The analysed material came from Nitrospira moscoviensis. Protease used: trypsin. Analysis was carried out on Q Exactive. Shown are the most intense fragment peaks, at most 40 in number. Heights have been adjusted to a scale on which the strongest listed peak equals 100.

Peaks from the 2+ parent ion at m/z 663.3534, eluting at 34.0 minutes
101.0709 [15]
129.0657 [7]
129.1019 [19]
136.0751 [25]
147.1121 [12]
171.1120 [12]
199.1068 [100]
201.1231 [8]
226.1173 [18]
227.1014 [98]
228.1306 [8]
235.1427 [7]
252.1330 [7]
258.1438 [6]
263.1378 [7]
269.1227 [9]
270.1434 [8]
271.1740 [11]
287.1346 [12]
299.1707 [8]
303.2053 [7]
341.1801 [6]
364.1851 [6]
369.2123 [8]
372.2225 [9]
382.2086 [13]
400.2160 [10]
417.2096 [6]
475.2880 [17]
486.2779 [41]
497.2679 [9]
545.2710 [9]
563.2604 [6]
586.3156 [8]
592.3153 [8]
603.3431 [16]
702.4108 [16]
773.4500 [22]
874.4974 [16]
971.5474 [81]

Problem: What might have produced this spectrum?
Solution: GAPEPTAVQSLQK (prob. 99%)

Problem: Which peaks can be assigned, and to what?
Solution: 101.0709 = a2 | 129.0657 = b2 | 129.1019 = y1-18 | 147.1121 = y1 | 226.1173 = b3 | 252.1330 = internal-PTA-18 | 258.1438 = y2-17 | 270.1434 = internal-PTA | 299.1707 = internal-AVQ | 369.2123 = internal-PTAV | 400.2160 = internal-TAVQ | 475.2880 = y4 | 486.2779 = y9(2+) | 497.2679 = internal-PTAVQ | 586.3156 = y5-17 | 603.3431 = y5 | 702.4108 = y6 | 773.4500 = y7 | 874.4974 = y8 | 971.5474 = y9